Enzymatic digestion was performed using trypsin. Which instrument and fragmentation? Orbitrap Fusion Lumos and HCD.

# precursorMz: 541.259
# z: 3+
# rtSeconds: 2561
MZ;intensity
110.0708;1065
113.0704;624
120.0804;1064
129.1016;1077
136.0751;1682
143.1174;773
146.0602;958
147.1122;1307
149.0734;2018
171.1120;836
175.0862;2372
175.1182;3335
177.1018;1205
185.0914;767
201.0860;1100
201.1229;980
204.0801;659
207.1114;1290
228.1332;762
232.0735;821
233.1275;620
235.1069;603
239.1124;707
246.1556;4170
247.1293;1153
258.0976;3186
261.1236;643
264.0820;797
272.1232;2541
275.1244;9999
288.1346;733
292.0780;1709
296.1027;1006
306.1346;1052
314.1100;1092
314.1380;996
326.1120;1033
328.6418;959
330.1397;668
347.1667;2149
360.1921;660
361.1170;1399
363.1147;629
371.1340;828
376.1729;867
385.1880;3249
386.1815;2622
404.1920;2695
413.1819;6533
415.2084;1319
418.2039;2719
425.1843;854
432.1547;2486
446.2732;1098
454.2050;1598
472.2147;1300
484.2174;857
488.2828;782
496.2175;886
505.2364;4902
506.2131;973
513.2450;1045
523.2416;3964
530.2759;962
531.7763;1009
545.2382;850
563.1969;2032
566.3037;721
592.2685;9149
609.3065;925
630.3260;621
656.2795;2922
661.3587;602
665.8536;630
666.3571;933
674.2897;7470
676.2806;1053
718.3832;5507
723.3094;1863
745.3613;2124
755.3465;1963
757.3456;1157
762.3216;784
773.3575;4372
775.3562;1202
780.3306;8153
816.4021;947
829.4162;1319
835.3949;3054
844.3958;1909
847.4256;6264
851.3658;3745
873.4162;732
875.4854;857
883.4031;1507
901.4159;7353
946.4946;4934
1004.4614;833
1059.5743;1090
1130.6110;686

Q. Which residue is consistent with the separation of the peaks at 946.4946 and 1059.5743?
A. The difference is 113.0797, which corresponds to leucine or isoleucine (L/I), residue mass 113.0841.

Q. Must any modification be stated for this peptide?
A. Yes. To report: carbamidomethylation on C2.

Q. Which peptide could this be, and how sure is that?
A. MC[Carbamidomethyl]AEAIVEGSQNGKK
Posterior probability: 0.99

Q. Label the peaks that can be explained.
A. y1-H2O at 129.1016; y1 at 147.1122; a2 at 264.0820; b2 at 292.0780; b3 at 363.1147; y8-H2O++ at 415.2084; y4 at 446.2732; b5 at 563.1969; y12++ at 630.3260; y6 at 661.3587; y13++ at 665.8536; y13++ 13C at 666.3571; b6 at 676.2806; y7 at 718.3832; b7-H2O at 757.3456; b7 at 775.3562; y8-H2O at 829.4162; y8 at 847.4256; y9 at 946.4946; y10 at 1059.5743; y11 at 1130.6110

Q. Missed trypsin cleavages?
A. 1, located after K14.

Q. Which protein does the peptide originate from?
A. Geranylgeranyl diphosphate reductase, chloroplastic (CHLP, Q9CA67), residues 355 to 369.